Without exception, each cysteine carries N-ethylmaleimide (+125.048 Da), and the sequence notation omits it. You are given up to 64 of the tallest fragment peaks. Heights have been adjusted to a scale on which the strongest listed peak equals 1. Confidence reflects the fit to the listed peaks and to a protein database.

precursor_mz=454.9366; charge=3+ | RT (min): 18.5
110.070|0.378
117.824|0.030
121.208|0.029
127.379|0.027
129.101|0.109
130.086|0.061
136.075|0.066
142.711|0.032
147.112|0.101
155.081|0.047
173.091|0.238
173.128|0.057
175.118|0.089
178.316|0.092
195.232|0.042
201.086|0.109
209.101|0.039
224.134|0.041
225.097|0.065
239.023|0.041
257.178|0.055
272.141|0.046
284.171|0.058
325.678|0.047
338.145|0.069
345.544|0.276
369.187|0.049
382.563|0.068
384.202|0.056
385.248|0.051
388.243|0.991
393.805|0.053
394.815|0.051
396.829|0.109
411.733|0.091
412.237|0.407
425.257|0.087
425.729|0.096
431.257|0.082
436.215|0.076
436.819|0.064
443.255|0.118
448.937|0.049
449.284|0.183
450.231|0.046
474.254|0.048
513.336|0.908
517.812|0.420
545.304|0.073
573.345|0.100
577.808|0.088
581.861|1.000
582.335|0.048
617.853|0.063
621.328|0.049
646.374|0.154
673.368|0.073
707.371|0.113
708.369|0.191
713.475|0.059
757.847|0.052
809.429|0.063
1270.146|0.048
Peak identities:
ion	m/z
y1+	147.112
y4++	257.178
y6+	713.475
y9++	513.336
y10++	581.861
y10+++	388.243
y11++	646.374
y11+++	431.257
b2+	201.086
b3+	338.145
b6++	325.678
b7++	369.187
b8++	425.729
b9++	474.254
y1-H2O+	129.101
y1-NH3+	130.086
y10-NH3++	573.345
a2+	173.091
p-H2O+++	448.937
immonium H	110.070
Top candidate: AEHGVRSIPIRK [near certain, 99%]
Chemical formula: C59H103N21O16
Mass error: -0.9 ppm
Explained intensity: 55%
Backbone bonds with an ion: 8 of 11
Neutral mass: 1361.788 Da
Order not fixed by the main ion series: G4-R6, I10-R11

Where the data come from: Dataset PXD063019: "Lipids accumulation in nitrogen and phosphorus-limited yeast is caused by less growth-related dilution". Organisms in this study: Yarrowia lipolytica and Rhodotorula toruloides. Experimental condition: strain: IFO0880; material: cells; method: label-free data-dependent acquisition, Orbitrap Fusion Lumos. The proteins had been digested by trypsin. The peptide ions were fragmented by HCD.